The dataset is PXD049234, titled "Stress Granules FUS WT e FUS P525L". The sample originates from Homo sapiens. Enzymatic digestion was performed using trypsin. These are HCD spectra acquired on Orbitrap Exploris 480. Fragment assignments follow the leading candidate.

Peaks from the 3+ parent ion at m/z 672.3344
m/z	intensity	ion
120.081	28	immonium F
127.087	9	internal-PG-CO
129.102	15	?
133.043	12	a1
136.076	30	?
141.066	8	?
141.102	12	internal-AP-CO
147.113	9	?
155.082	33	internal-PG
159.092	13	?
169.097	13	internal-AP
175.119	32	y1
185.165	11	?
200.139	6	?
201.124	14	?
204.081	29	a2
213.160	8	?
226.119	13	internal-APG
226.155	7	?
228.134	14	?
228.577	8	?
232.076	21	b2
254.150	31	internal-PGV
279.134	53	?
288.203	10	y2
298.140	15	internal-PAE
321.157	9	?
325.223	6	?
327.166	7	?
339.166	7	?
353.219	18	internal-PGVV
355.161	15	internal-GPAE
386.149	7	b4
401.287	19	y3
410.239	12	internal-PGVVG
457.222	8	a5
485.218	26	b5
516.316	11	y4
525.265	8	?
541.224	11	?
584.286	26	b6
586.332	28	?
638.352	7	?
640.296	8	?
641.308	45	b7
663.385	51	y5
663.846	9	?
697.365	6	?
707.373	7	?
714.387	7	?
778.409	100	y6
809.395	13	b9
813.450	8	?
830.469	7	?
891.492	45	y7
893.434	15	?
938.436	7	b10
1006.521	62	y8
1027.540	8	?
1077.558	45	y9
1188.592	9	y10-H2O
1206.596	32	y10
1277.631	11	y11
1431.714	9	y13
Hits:
1. C[+57.0215]APGVVGPAEADIDFDIIR, 99%
Mods: carbamidomethylation on C1; Formula: C88H139N23O29S; Calculated mass: 2013.9830 Da; Bond coverage: 16 of 18; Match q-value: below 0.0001; From protein: Filamin-A (FLNA, P21333); Residues: 810-828; Organism: Homo sapiens; Order not shown by the fragments: C1-A2, P3-G4